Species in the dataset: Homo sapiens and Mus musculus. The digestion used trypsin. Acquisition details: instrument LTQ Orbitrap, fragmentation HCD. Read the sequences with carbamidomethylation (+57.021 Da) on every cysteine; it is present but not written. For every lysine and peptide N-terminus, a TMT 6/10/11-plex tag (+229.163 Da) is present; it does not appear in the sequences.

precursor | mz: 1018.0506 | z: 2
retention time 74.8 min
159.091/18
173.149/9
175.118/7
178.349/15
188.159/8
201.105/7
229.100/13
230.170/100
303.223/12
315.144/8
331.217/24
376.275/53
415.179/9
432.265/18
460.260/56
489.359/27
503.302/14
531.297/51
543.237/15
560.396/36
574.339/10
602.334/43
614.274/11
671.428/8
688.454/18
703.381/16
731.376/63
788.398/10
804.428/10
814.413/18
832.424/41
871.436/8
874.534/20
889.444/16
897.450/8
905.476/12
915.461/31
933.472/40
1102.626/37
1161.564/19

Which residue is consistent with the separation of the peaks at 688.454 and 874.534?
The spacing of 186.080 matches tryptophan (W), whose residue mass is 186.079.

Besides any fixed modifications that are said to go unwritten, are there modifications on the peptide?
Negative.

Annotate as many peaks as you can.
159.09 immonium W, 201.11 int(PM-CO), 229.10 int(PM), 230.17 tag ion, 303.22 a1, 315.14 int(WQ), 331.22 b1, 376.28 y1, 415.18 int(PMW), 432.27 a2, 460.26 b2, 489.36 y2, 503.30 a3, 531.30 b3, 543.24 int(PMWQ), 560.40 y3, 574.34 a4, 602.33 b4, 614.27 int(PMWQA), 671.43 y4-NH3, 688.45 y4, 703.38 a5, 731.38 b5, 804.43 a6, 814.41 b6-H2O, 832.42 b6, 874.53 y5, 905.48 a7, 915.46 b7-H2O, 933.47 b7, 1102.63 y7, 1161.56 b9

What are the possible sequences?
TEAAETTPMWQALK
Reliability: 99%
Other possibilities: none close

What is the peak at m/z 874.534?
The ion y5 gives the peak at m/z 874.534; it corresponds to the last 5 residues (WQALK), charge 1+.

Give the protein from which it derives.
Adenosine 3'-phospho 5'-phosphosulfate transporter 1 (SLC35B2, Q8TB61, Homo sapiens), residues 98 to 111.